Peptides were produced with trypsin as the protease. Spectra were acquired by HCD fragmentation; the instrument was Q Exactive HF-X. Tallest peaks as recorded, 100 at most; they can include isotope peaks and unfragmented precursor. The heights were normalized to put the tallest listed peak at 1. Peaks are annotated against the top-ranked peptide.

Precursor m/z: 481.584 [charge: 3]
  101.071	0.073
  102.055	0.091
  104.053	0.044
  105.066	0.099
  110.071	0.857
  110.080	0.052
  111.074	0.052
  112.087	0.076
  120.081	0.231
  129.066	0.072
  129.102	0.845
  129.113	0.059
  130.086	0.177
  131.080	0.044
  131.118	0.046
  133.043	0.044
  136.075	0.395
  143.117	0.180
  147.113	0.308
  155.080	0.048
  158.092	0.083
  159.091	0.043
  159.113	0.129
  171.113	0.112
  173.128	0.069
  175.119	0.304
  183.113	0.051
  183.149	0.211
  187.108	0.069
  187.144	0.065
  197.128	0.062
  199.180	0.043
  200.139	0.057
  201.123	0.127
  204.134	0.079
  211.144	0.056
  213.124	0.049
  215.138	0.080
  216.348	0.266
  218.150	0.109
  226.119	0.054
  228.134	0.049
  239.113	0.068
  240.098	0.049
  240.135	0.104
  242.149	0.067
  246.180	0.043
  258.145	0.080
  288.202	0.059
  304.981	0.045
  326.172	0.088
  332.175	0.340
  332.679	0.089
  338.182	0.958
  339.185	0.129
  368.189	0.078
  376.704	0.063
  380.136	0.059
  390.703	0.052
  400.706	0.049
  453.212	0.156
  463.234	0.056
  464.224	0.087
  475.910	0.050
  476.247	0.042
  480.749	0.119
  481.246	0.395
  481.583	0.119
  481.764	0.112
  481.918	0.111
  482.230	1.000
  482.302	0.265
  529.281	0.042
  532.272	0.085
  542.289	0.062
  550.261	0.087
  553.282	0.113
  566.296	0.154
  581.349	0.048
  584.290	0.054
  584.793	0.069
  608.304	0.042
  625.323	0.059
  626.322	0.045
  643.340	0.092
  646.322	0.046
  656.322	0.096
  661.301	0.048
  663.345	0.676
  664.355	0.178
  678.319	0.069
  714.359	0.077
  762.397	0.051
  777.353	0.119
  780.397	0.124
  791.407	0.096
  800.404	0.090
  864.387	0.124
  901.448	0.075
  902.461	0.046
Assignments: 175.119 [y1 +R], 338.182 [y2 +Y], 453.212 [y3 +D], 566.296 [y4 +I], 663.345 [y5 +P], 332.175 [y5 2+], 800.404 [y6 +H], 400.706 [y6 2+], 901.448 [y7 +T], 529.281 [y9 2+ +GV], 258.145 [b2 +KE], 542.289 [b5 +QGV], 643.340 [b6 +T], 780.397 [b7 +H], 390.703 [b7 2+], 553.282 [b10 2+ +PID], 158.092 [y1-NH3], 646.322 [y5-NH3], 584.290 [y10-H2O 2+], 584.793 [y10-NH3 2+], 240.135 [b2-H2O], 368.189 [b3-H2O], 625.323 [b6-H2O], 762.397 [b7-H2O], 475.910 [p-NH3 3+], 481.583 [p 3+], 173.128 [internal VT-CO], 183.113 [internal VT-H2O], 183.149 [internal PI-CO], 201.123 [internal VT], 211.144 [internal PI], 239.113 [internal TH], 326.172 [internal PID], 101.071 [Q immonium], 102.055 [E immonium], 110.071 [H immonium], 112.087 [R-NH3 immonium], 129.113 [R immonium], 136.075 [Y immonium], 111.074 [H immonium iso1], 332.679 [y5 2+ iso1], 339.185 [y2 iso1], 476.247 [p-NH3 3+ iso1], 481.918 [p 3+ iso1], 626.322 [b6-H2O iso1], 664.355 [y5 iso1]
Sequence: KEQGVTHPIDYR
Estimated confidence: 99%
Theoretical neutral mass: 1441.7314 Da | Share of listed intensity explained: 51% | Bonds covered: 9 of 11 | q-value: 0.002 | Measured neutral mass: 1441.730 Da | Residues whose order the peaks leave open: K1-E2, G4-V5